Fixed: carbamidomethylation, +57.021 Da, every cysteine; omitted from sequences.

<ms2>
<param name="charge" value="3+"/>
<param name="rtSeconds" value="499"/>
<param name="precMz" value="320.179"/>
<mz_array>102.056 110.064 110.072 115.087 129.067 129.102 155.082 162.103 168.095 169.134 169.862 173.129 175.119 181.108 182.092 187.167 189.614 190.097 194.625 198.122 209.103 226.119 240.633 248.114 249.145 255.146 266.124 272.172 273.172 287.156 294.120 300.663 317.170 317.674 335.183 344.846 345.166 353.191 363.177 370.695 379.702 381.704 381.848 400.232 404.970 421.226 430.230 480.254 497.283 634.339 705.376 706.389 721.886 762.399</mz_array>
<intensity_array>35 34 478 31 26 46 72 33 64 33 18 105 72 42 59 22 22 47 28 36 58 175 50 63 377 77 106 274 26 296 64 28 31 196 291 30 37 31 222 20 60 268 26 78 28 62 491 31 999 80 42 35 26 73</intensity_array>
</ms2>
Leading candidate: VPGAHPQPR 0.99
PTMs: none
Explained intensity: 77%
Protein: Pericentrin (PCNT, O95613)
Location: 1961-1969
Species: Homo sapiens
Measured neutral mass: 957.515 Da
Order not fixed by the main ion series: none
Annotation: 110.072 is imm H, 129.067 is internal GA, 155.082 is internal PG, 169.134 is a2, 175.119 is y1, 181.108 is internal AH-CO, 198.122 is internal PQ-CO, 209.103 is internal AH, 226.119 is internal PQ, 240.633 is y4-NH3^2, 249.145 is y4^2, 255.146 is y2-NH3, 266.124 is internal GAH, 272.172 is y2, 287.156 is y8^3, 317.674 is y5^2, 353.191 is y6^2, 363.177 is internal HPQ, 381.704 is y7^2, 400.232 is y3, 430.230 is y8^2, 480.254 is y4-NH3, 497.283 is y4, 634.339 is y5, 705.376 is y6, 762.399 is y7

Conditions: The sample was prepared from Homo sapiens. Recorded for this sample: treatment: anti-DDX4 immunoprecipitation; extract: immunoprecipitate. Proteolysis was carried out with trypsin. MS/MS on LTQ Orbitrap Elite, fragmentation by HCD.